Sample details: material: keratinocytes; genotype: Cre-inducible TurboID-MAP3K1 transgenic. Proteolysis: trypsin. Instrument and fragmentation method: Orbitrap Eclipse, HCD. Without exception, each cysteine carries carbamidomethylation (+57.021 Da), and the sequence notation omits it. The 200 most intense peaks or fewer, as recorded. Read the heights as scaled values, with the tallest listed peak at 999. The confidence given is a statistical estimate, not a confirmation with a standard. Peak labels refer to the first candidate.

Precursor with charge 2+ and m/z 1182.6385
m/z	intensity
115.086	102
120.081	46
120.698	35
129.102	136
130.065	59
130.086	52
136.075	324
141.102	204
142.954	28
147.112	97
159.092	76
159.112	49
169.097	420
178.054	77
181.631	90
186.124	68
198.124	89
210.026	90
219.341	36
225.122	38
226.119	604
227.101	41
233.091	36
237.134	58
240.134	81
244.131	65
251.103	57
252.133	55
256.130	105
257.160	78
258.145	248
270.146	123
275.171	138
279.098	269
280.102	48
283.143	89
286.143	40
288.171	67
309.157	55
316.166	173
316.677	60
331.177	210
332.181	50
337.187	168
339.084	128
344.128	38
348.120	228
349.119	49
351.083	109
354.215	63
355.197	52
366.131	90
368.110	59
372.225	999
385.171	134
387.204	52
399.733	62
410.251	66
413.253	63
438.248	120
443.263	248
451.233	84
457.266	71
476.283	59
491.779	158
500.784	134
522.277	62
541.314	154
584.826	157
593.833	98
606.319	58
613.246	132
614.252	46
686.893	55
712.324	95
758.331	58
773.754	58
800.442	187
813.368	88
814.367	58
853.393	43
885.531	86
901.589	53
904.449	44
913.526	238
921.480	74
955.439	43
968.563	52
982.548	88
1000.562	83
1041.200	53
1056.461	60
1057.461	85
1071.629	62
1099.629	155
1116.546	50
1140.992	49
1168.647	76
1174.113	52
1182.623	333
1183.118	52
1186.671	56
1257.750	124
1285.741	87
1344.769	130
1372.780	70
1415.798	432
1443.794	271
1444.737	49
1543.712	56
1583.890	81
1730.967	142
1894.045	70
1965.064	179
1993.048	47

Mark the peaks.
147.112  y1
275.171  y2
372.225  y3
443.263  y4
606.319  y5
921.480  y8
438.248  b4
800.442  b8
913.526  b9
1000.562  b10
1099.629  b11
1186.671  b12
593.833  b12(2+)
1285.741  b13
1372.780  b14
686.893  b14(2+)
1443.794  b15
1993.048  b20
129.102  y1-18
130.086  y1-17
257.160  y2-18
258.145  y2-17
354.215  y3-18
355.197  y3-17
904.449  y8-17
982.548  b10-18
541.314  b11-18(2+)
1168.647  b12-18
584.826  b12-18(2+)
410.251  a4
885.531  a9
1071.629  a11
1344.769  a14
1415.798  a15
1965.064  a20
1174.113  parent-17(2+)
240.134  int APA
256.130  int SAP
316.166  int PAF
387.204  int APAF
120.081  imm(F)
136.075  imm(Y)

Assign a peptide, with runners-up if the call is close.
- (ac)-AAPRPPPAISVSVSAPAFYAPQK: 0.99

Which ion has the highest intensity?
m/z 372.225: y3, the last 3 residues (PQK), charge 1+.

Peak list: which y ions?
y1, y2, y3, y4, y5 and y8.